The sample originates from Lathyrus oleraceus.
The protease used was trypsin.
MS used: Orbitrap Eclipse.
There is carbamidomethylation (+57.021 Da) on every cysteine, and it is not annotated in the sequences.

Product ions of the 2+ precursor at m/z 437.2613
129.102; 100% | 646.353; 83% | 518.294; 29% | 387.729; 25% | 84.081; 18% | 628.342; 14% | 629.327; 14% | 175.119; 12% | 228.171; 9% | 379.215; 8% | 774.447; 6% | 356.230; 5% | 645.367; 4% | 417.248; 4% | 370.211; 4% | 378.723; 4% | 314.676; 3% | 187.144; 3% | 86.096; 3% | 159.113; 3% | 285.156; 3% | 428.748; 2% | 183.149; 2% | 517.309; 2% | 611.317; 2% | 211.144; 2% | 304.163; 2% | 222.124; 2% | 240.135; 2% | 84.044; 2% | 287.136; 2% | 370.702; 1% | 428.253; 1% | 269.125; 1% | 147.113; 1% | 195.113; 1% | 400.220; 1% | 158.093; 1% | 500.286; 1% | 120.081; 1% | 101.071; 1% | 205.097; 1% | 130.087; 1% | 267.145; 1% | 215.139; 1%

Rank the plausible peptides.
VKQTLQ[Deamidated]R (confident)

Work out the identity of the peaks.
175.12: y1, 304.16: y2, 417.25: y3, 518.29: y4, 646.35: y5, 774.45: y6, 387.73: y6 2+, 228.17: b2, 356.23: b3, 158.09: y1-NH3, 287.14: y2-NH3, 400.22: y3-NH3, 500.29: y4-H2O, 628.34: y5-H2O, 629.33: y5-NH3, 314.68: y5-H2O 2+, 378.72: y6-H2O 2+, 379.22: y6-NH3 2+, 211.14: b2-NH3, 428.25: prec-H2O 2+, 428.75: prec-NH3 2+, 187.14: TL-CO internal, 215.14: TL internal, 84.04: immonium Q-NH3, 84.08: immonium K-NH3, 86.10: immonium L/I, 101.07: immonium Q

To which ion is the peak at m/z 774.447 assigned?
The ion y6 gives the peak at m/z 774.447; it corresponds to the last 6 residues (KQTLQR), charge 1+.

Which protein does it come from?
ATP synthase subunit beta, chloroplastic (atpB, P05037, Pisum sativum), residues 391 to 397 (not unique: other genes encoding it, 3).

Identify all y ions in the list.
y1, y2, y3, y4, y5 and y6.